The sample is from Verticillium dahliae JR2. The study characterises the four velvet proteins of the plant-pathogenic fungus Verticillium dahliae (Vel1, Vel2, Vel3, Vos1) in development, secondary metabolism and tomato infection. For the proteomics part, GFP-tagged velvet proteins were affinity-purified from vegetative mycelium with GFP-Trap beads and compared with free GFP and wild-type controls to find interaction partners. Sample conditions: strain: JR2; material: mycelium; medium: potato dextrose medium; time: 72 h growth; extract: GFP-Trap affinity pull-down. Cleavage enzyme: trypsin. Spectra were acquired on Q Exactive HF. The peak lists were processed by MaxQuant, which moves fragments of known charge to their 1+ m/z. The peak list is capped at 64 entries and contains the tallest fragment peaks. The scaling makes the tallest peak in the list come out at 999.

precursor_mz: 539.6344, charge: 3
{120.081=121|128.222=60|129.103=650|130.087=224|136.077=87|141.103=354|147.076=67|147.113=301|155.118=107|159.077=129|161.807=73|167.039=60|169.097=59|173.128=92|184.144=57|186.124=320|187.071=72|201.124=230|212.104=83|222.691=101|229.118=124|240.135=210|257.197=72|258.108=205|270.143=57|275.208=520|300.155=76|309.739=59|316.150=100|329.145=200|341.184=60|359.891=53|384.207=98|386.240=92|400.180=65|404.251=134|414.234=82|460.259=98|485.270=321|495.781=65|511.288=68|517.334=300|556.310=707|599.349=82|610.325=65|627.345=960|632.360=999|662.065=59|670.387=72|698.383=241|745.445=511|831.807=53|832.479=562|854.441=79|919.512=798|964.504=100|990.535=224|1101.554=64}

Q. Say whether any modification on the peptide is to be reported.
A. Yes, it is modified: carbamidomethylation on the N-terminus.

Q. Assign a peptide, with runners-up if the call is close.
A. [Carbamidomethyl]-KLDAAAASSLDLEKK, probability 85%

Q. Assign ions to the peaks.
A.
y1-H2O+ 129.103
y1-NH3+ 130.087
b2-H2O++ 141.103
y1+ 147.113
internal-AS 159.077
internal-SL-CO 173.128
b1+ 186.124
internal-DA 187.071
internal-SL 201.124
internal-LD 229.118
y2-H2O+ 257.197
internal-DAA 258.108
b5-NH3++ 270.143
y2+ 275.208
internal-LDA 300.155
internal-SLD 316.150
internal-DAAA 329.145
b7-NH3++ 341.184
b8-H2O++ 384.207
a3+ 386.240
y3+ 404.251
b3+ 414.234
y8++ 460.259
b4+ 485.270
y9++ 495.781
y4+ 517.334
b5+ 556.310
a6+ 599.349
b6-NH3+ 610.325
b6+ 627.345
y5+ 632.360
a7+ 670.387
b7+ 698.383
y6+ 745.445
y7+ 832.479
b9-H2O+ 854.441
y8+ 919.512
y9+ 990.535

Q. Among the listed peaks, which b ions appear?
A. b1, b3, b4, b5, b6 and b7.

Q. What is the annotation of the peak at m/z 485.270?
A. The peak at m/z 485.270 belongs to b4+, i.e. the first 4 residues (KLDA), charge 1+.

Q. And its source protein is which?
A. Transaldolase (BJF96_g5255, A0A444RSW9), residues 263 to 277.